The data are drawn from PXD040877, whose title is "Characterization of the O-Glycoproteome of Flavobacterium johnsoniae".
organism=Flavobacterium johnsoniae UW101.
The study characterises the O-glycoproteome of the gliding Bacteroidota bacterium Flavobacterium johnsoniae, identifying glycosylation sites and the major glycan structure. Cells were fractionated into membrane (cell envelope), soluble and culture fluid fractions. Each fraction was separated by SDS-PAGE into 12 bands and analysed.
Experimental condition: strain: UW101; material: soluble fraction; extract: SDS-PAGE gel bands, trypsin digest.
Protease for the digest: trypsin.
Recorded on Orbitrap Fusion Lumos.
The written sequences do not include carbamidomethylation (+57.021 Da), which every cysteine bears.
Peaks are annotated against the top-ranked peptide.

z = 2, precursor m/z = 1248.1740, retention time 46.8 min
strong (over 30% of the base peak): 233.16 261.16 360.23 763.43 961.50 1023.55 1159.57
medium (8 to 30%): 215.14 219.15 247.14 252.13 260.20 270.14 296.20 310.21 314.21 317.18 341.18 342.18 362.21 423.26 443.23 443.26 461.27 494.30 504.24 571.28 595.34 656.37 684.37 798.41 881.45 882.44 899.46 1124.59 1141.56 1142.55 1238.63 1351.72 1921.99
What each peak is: 260.20 y2, 423.26 y3, 494.30 y4, 595.34 y5, 763.43 y7, 1023.55 y9, 1124.59 y10, 1238.63 y11, 1351.72 y12, 1921.99 y17, 961.50 y17 2+, 261.16 b2, 360.23 b3, 233.16 a2, 215.14 int IT, 219.15 int FV-CO, 247.14 int FV, 252.13 int PAT-H2O, 270.14 int PAT, 296.20 int VIT-H2O, 314.21 int VIT, 341.18 int PATA, 342.18 int PPF, 443.23 int TPPF, 461.27 int FVIT, 504.24 int PATAY, 571.28 int PPFTQ, 684.37 int PPFTQL
Sequence: LFVITPPFTQLNTPYPATAYIK
Probability correct: 0.95
Could also be: LFVTIPPFTQLNTPYPATAYIK (0.05)
Modified residues: none; Precursor mass error: -7.1 ppm; Matched intensity: 77%; Bonds covered: 12 of 21; Protein: Radical SAM domain protein (Fjoh_4972, A5F9Z2); Species: Flavobacterium johnsoniae; Order not shown by the fragments: L1-F2, I4-T5, P6-Q10, P14-Y15, P16-A17, I21-K22